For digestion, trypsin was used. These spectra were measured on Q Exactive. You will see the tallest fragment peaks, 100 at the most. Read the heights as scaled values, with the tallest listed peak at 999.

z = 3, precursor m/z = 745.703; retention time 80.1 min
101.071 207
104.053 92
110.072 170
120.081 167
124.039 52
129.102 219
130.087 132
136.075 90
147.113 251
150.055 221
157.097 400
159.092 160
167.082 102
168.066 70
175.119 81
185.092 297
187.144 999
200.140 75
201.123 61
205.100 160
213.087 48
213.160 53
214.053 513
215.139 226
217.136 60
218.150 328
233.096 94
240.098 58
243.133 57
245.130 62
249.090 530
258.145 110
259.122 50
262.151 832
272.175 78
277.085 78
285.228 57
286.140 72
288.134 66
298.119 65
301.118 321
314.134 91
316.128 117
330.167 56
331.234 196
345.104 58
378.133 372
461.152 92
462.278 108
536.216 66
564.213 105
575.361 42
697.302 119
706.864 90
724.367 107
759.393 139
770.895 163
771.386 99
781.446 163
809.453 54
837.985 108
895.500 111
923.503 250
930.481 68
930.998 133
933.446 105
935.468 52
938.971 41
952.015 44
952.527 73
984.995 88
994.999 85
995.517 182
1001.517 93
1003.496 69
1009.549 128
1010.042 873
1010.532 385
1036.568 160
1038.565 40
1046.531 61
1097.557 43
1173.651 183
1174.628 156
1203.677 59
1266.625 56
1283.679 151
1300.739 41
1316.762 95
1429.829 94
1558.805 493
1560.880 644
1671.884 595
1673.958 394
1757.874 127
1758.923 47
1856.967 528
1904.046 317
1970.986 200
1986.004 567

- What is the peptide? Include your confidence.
  #1 TM(+15.99)EWIEQQHLNSFLMIAK, 0.99

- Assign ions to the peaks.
  y(1): 147.113
y(2): 218.150
y(3): 331.234
y(4): 462.278
y(5): 575.361
y(7): 809.453
y(8): 923.503
y(10): 1173.651
y(13): 1558.805
y(14): 1671.884
b(2): 249.090
b(3): 378.133
b(4): 564.213
y(1)-H2O: 129.102
y(1)-NH3: 130.087
y(2)-H2O: 200.140
y(2)-NH3: 201.123
y(13)-H2O++: 770.895
y(13)-NH3++: 771.386
y(16)-H2O++: 984.995
b(2)-CH4SO: 185.092
b(3)-CH4SO: 314.134
a(4): 536.216
parent-CH4SO+++: 724.367
Q immonium: 101.071
M immonium: 104.053
H immonium: 110.072
F immonium: 120.081
W immonium: 159.092

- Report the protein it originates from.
  Cytosol aminopeptidase (S-Lap3, Q961W5), residues 248 to 265.

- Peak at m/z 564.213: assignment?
  m/z 564.213 is b(4): the first 4 residues (TMEW), charge 1+.

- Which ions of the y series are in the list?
  y1, y2, y3, y4, y5, y7, y8, y10, y13 and y14.

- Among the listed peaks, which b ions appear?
  b2, b3 and b4.